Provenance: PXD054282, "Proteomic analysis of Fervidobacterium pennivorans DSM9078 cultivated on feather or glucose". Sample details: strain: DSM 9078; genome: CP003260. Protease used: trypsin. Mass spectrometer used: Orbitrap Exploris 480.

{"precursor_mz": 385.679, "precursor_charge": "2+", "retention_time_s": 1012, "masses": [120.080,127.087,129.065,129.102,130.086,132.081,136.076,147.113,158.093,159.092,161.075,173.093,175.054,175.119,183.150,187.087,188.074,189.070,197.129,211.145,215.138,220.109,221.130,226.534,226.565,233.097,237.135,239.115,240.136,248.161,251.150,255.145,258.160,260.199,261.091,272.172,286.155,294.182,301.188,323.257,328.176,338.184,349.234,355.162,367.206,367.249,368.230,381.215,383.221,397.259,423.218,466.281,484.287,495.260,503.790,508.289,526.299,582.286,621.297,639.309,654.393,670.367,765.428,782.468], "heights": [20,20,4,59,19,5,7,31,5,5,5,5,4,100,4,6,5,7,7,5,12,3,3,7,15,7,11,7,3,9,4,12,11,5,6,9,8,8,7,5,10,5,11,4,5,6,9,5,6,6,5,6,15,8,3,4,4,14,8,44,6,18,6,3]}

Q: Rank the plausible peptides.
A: MGSGGSFK (firm)

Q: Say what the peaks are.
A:
120.080,imm. F
129.102,y1-H2O
130.086,y1-NH3
147.113,y1
161.075,a2
189.070,b2
294.182,y2
381.215,y3
495.260,y5
582.286,y6
621.297,y7-H2O
639.309,y7